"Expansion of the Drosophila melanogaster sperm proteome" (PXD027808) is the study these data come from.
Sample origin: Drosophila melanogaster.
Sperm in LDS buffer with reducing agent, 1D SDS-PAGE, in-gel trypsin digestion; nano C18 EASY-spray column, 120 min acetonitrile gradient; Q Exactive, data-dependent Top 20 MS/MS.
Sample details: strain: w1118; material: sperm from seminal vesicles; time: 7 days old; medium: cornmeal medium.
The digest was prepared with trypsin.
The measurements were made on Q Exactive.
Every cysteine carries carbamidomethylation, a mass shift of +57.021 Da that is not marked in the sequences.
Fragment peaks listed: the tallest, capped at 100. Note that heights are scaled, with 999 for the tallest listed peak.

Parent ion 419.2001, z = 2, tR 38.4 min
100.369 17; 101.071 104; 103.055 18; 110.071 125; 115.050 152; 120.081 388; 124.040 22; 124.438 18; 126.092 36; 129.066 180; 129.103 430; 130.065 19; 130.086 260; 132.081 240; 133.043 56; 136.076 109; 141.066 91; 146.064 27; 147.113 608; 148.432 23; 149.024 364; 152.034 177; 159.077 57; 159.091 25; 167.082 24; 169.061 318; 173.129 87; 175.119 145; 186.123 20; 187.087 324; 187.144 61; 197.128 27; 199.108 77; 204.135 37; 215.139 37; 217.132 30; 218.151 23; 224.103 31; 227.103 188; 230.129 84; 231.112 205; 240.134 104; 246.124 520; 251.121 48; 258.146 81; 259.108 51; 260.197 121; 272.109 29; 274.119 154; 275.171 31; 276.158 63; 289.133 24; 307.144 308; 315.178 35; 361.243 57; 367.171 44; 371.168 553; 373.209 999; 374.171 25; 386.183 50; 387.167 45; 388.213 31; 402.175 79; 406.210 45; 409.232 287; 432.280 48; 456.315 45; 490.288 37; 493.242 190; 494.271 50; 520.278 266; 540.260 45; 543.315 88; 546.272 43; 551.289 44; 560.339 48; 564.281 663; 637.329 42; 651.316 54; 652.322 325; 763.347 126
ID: SWASVCK 0.98
PTMs: only the fixed ones; Formula: C36H56N10O11S; Monoisotopic mass: 836.3851 Da; Precursor error: +0.7 ppm; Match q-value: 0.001; Neutral mass: 836.386 Da
Peak assignments: 129.103 y1-H2O, 130.086 y1-NH3, 133.043 imm(C(cam)), 147.113 y1, 159.091 imm(W), 240.134 int. ASV-H2O, 246.124 a2, 258.146 int. ASV, 274.119 b2, 289.133 y2-H2O, 307.144 y2, 367.171 y6-NH3++, 406.210 y3, 493.242 y4, 546.272 y5-H2O, 564.281 y5